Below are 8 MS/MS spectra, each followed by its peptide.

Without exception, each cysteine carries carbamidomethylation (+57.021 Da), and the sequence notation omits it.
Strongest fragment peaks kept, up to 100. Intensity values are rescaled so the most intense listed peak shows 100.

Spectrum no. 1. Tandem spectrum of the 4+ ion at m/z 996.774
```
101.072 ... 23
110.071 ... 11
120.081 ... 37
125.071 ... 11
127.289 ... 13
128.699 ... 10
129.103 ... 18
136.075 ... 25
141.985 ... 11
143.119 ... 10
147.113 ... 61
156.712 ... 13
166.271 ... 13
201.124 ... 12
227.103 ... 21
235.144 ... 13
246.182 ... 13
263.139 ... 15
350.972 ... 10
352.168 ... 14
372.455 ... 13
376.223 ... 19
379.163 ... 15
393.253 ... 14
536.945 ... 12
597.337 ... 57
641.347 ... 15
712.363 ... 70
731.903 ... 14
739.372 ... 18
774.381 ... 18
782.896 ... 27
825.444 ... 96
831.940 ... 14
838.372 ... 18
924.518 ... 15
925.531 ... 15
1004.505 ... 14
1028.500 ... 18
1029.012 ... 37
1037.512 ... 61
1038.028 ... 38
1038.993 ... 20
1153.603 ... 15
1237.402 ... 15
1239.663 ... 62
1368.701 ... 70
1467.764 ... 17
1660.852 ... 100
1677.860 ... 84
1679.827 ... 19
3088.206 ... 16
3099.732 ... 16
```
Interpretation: VYLVEEHGSVHNLSLPESTLLQAVTNTQVIDGFFVK 0.90
Protein: Structure-specific endonuclease subunit MUS81 (MUS81, Q96NY9); Organism: Homo sapiens; Stretches of unproven order: V1-Y2, V4-L13, P16-A23, T25-N26, T27-Q28, G32-F33
Peaks accounted for: b15-NH3 = 1660.852 | y7 = 825.444 | b15 = 1677.860 | y6 = 712.363 | y12 = 1368.701 | y1 = 147.113 | b19-H2O²⁺ = 1037.512 | y5 = 597.337 | b19-NH3²⁺ = 1038.028 | imm(F) = 120.081 | b14²⁺ = 782.896 | imm(Y) = 136.075 | imm(Q) = 101.072 | internal PE = 227.103 | b3 = 376.223 | b14-NH3²⁺ = 774.381 | y1-H2O = 129.103 | b13²⁺ = 739.372 | y13 = 1467.764 | internal PESTLL = 641.347 | y10 = 1153.603 | b2 = 263.139 | y8 = 924.518 | internal GFF = 352.168 | y3 = 393.253 | y2 = 246.182 | a2 = 235.144 | internal LS = 201.124 | imm(H) = 110.071

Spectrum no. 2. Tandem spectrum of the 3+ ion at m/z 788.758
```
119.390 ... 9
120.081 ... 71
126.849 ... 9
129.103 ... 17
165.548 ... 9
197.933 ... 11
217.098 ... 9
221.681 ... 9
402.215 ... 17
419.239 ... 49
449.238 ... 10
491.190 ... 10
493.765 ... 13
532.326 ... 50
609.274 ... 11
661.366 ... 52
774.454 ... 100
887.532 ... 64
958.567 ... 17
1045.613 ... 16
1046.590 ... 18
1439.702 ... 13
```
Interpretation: KQFEAPTLAEGFSAILEIPFR 0.90
Protein: Bifunctional polynucleotide phosphatase/kinase (PNKP, Q96T60); Organism: Homo sapiens; Stretches of unproven order: K1-A9, E10-F12, P19-R21
Peaks accounted for: y6 = 774.454 | imm(F) = 120.081 | y7 = 887.532 | y5 = 661.366 | y4 = 532.326 | y3 = 419.239 | y8 = 958.567 | y3-NH3 = 402.215 | y9 = 1045.613 | b9²⁺ = 493.765 | b8-H2O²⁺ = 449.238

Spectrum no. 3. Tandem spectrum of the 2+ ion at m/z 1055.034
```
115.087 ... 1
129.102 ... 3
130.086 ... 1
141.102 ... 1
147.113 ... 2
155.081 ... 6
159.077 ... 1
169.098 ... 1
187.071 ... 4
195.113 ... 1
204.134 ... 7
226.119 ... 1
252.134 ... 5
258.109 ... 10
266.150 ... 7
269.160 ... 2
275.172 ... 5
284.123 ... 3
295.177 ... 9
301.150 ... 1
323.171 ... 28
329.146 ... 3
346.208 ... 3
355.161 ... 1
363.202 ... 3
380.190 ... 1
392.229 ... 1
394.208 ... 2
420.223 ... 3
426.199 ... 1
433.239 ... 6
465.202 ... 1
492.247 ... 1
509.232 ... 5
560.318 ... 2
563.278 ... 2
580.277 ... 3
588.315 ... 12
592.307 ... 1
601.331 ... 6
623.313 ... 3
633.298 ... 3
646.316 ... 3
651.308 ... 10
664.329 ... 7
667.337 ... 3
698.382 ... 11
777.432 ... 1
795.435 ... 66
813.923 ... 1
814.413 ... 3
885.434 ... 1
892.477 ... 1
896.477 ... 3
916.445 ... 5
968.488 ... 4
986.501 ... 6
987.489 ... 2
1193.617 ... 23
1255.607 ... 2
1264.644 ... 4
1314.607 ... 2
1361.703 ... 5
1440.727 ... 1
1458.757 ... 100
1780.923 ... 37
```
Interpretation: GEAAPGPAPPAPEATPPPASAAGK 0.99
Protein: Ribosome biogenesis protein SLX9 homolog (SLX9, Q9NSI2); Organism: Homo sapiens; Stretches of unproven order: G1-E2, P12-A14, P18-A19
Peaks accounted for: y16 = 1458.757 | y9 = 795.435 | y20 = 1780.923 | internal APGP = 323.171 | y13 = 1193.617 | y8 = 698.382 | b8 = 651.308 | b3 = 258.109 | internal PAP = 266.150 | y2 = 204.134 | y5 = 433.239 | internal PG = 155.081 | y7 = 601.331 | y3 = 275.172 | y15 = 1361.703 | b11 = 916.445 | internal PGP = 252.134 | b2 = 187.071 | y14 = 1264.644 | y1-H2O = 129.102 | a8 = 623.313 | b8-H2O = 633.298 | y4 = 346.208 | y10 = 896.477 | b4 = 329.146 | internal PAPP = 363.202 | b7 = 580.277 | internal PGPAP = 420.223 | internal PPAPEA = 563.278 | y1 = 147.113 | a4 = 301.150 | internal PP = 195.113 | internal AP = 169.098 | internal AP-CO = 141.102 | internal APG = 226.119 | b5 = 426.199 | y1-NH3 = 130.086 | y9-H2O = 777.432 | internal PPAPE = 492.247 | b6-H2O = 465.202 | a2 = 159.077 | y18²⁺ = 813.923

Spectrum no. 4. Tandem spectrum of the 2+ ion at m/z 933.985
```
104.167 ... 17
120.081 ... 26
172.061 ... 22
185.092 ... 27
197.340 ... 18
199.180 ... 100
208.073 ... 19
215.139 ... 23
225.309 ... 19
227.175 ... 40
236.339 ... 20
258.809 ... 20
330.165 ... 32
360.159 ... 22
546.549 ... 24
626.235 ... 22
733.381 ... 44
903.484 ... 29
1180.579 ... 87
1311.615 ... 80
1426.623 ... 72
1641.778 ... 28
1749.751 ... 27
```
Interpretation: LLTLDMYNAVMLGWAR 0.90
Protein: DNA-directed RNA polymerase, mitochondrial (POLRMT, O00411); Organism: Homo sapiens; Stretches of unproven order: T3-D5, Y7-N8, A9-V10, M11-R16
Peaks accounted for: a2 = 199.180 | y10 = 1180.579 | y11 = 1311.615 | y6 = 733.381 | b2 = 227.175 | internal TLD = 330.165 | y8 = 903.484 | internal LT = 215.139 | internal LDM = 360.159

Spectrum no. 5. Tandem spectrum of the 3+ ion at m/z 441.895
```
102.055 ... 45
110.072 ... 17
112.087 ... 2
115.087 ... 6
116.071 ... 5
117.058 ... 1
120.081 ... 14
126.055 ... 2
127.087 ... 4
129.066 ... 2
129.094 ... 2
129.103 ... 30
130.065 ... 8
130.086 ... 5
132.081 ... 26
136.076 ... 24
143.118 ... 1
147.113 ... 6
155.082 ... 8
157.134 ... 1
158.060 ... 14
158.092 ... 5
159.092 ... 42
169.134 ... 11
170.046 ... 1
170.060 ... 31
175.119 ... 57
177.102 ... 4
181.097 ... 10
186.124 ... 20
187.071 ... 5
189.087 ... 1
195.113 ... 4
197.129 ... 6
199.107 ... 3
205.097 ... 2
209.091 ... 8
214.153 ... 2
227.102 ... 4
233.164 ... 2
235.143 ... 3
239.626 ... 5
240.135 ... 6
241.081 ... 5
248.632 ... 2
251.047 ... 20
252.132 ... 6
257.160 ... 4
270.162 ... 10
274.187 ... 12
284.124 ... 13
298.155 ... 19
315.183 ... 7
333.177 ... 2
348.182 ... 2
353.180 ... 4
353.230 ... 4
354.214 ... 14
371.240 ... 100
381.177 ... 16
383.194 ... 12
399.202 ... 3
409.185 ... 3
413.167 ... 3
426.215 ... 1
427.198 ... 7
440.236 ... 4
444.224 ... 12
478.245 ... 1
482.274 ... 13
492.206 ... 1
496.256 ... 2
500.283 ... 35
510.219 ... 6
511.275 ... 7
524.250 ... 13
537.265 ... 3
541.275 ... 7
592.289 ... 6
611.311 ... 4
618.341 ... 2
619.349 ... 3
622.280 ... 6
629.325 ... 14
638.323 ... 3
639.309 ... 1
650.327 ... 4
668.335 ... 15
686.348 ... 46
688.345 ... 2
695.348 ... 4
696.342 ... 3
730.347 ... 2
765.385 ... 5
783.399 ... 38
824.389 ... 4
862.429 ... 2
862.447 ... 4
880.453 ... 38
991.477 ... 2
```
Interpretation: WKEPPGEEPVR 0.99
Protein: Spindlin interactor and repressor of chromatin-binding protein (SPINDOC, Q9BUA3); Organism: Homo sapiens; Stretches of unproven order: W1-K2
Peaks accounted for: y3 = 371.240 | y1 = 175.119 | y6 = 686.348 | imm(E) = 102.055 | imm(W) = 159.092 | y8 = 880.453 | y7 = 783.399 | y4 = 500.283 | y3²⁺ = 186.124 | b2-NH3 = 298.155 | internal EPPG = 381.177 | y6-H2O = 668.335 | y5 = 629.325 | y3-NH3 = 354.214 | internal PGE = 284.124 | b4-NH3 = 524.250 | y4-H2O = 482.274 | y2 = 274.187 | b3 = 444.224 | y7-H2O²⁺ = 383.194 | internal PV-CO = 169.134 | internal EP-H2O = 209.091 | internal PG = 155.082 | b3-NH3 = 427.198 | b2 = 315.183 | b4 = 541.275 | internal PV = 197.129 | internal PPGEE = 510.219 | y7-H2O = 765.385 | b2²⁺ = 158.092 | internal GE = 187.071 | internal EP = 227.102 | y2-NH3 = 257.160 | b6 = 695.348 | y3-H2O = 353.230 | y5-H2O = 611.311 | internal PG-CO = 127.087 | y8-H2O = 862.447 | internal PP = 195.113 | b7 = 824.389 | internal PGEE = 413.167 | b5 = 638.323 | internal EP-CO = 199.107 | imm(R-NH3) = 112.087 | y9-H2O = 991.477 | b6²⁺ = 348.182 | b3-H2O = 426.215

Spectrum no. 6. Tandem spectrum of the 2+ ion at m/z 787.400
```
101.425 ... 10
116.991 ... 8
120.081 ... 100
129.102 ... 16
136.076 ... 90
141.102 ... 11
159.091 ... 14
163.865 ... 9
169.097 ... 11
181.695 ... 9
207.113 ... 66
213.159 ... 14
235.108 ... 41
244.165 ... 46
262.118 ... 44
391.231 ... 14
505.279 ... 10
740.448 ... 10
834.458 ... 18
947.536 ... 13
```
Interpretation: YAFNMLQLMAFPK 0.90
Protein: Inositol polyphosphate 4-phosphatase type II (INPP4B, O15327); Organism: Homo sapiens; Stretches of unproven order: Y1-A2, F3-M5, Q7-A10, P12-K13
Peaks accounted for: imm(F) = 120.081 | imm(Y) = 136.076 | a2 = 207.113 | y2 = 244.165 | internal FN = 262.118 | b2 = 235.108 | y7 = 834.458 | y1-H2O = 129.102 | y3 = 391.231 | y8 = 947.536

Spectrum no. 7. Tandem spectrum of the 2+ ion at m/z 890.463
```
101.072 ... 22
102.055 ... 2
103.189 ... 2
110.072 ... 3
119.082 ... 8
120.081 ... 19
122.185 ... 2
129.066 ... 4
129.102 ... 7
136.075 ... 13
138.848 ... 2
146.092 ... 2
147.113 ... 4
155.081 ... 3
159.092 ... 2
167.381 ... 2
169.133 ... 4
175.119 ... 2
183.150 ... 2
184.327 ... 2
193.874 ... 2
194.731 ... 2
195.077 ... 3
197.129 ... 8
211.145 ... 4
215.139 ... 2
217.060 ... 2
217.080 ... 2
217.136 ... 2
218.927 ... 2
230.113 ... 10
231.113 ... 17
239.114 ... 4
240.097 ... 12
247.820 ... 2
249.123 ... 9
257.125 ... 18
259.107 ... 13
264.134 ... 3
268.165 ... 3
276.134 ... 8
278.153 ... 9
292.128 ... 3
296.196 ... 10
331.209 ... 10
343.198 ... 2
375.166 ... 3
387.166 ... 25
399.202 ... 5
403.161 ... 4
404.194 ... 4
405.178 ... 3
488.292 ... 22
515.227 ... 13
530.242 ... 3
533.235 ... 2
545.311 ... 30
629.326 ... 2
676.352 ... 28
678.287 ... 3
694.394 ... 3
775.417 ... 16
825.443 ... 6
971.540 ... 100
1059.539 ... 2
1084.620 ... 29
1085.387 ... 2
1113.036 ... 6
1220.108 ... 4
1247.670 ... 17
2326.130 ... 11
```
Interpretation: EFQQYLPVVMGPLMK 0.99
Protein: Importin-5 (IPO5, O00410); Organism: Homo sapiens; Stretches of unproven order: E1-Q3, P7-V8, P12-L13
Peaks accounted for: y9 = 971.540 | y5 = 545.311 | y10 = 1084.620 | y6 = 676.352 | b3-H2O = 387.166 | imm(Q) = 101.072 | y4 = 488.292 | imm(F) = 120.081 | internal QQ = 257.125 | y7 = 775.417 | imm(Y) = 136.075 | b4-H2O = 515.227 | b2-H2O = 259.107 | internal PVV = 296.196 | a2 = 249.123 | y2 = 278.153 | internal PV = 197.129 | internal FQ = 276.134 | y1-H2O = 129.102 | internal PV-CO = 169.133 | internal FQQ = 404.194 | y1 = 147.113 | internal LP = 211.145 | internal GPL = 268.165 | internal QY-CO = 264.134 | b5-H2O = 678.287 | internal QY = 292.128 | b3 = 405.178 | internal GP = 155.081 | b4 = 533.235 | a1 = 102.055 | internal LP-CO = 183.150

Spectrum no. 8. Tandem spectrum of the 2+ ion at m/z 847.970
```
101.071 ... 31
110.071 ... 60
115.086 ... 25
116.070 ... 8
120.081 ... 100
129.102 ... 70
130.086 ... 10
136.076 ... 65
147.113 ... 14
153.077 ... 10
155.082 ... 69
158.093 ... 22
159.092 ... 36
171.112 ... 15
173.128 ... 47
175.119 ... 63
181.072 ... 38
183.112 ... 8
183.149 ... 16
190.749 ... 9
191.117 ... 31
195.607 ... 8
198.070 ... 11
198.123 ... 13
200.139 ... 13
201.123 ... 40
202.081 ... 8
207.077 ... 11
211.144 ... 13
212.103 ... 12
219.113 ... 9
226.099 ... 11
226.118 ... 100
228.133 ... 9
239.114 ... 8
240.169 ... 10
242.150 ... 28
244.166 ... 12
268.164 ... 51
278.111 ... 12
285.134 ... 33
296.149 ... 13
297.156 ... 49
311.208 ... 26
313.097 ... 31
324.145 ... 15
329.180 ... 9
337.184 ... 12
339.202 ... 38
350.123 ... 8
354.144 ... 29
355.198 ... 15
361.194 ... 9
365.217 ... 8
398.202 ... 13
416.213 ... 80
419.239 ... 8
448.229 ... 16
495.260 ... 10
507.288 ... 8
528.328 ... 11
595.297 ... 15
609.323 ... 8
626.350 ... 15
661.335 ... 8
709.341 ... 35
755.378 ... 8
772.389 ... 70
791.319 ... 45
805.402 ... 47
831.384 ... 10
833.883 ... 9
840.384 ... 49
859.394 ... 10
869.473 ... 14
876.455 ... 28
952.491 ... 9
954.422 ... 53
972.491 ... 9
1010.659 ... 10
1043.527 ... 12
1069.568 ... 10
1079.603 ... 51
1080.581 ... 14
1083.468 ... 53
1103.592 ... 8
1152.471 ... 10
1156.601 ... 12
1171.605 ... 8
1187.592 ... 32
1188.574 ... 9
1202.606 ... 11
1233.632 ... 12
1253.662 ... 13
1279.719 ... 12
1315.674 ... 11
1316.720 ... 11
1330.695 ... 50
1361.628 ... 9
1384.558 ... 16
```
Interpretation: SLPGLASSVKEPLPQAT 0.90
Protein: Probable ATP-dependent RNA helicase DDX28 (DDX28, Q9NUL7); Organism: Homo sapiens; Stretches of unproven order: S1-L2, P3-G4, L5-A6, S8-L13, P14-T17
Peaks accounted for: y4 = 416.213 | a2 = 173.128 | b2 = 201.123 | imm(Q) = 101.071 | b7 = 626.350 | b4 = 355.198 | y4-H2O = 398.202 | b13 = 1279.719 | y11 = 1156.601 | b4-H2O = 337.184 | b2-H2O = 183.112 | y6-NH3 = 609.323

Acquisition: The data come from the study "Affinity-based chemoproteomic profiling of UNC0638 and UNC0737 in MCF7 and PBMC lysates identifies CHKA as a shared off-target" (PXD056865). The sample was sourced from Homo sapiens. The proteins underwent trypsin digestion. What were the spectra measured on? Q Exactive. Fragment m/z values are singly charged equivalents where a charge could be assigned, and as recorded otherwise.